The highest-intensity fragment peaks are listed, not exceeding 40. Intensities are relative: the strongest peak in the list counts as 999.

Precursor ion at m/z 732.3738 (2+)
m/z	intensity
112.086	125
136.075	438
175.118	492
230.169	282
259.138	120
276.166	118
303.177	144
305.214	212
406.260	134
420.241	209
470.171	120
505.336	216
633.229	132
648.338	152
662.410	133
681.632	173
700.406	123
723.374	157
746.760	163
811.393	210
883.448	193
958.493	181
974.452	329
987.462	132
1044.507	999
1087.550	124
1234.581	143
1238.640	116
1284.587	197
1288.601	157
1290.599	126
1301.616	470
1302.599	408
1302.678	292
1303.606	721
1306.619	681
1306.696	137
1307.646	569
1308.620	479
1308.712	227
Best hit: (tmtpro)-DNGGYYITTR
P(correct): 99%
Other candidates: nothing close
Modified residues: a TMTpro tag on the N-terminus
Calculated monoisotopic mass: 1462.7377 Da
Error: -3.2 ppm
Share of listed intensity explained: 32%
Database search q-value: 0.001
Precursor neutral mass: 1462.733 Da
Cleavage: one end was not made by the enzyme
Residues the ladder does not order: N2-Y5, I7-T8
Identified fragments:
y1 +R 175.118
y2 +T 276.166
y9 1044.507
b1 +(tmtpro)-D 420.241
b5 811.393
b6 +Y 974.452
y2-NH3 259.138
prec-H2O 2+ 723.374
R-NH3 immonium 112.086
Y immonium 136.075
cleaved tag 305.214

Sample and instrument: The sample analysed here came from Homo sapiens. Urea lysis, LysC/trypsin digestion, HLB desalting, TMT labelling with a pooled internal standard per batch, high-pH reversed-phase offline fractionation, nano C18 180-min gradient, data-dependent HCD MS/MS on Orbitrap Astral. The digest was prepared with trypsin. Note that the data were acquired on Orbitrap Astral with HCD fragmentation.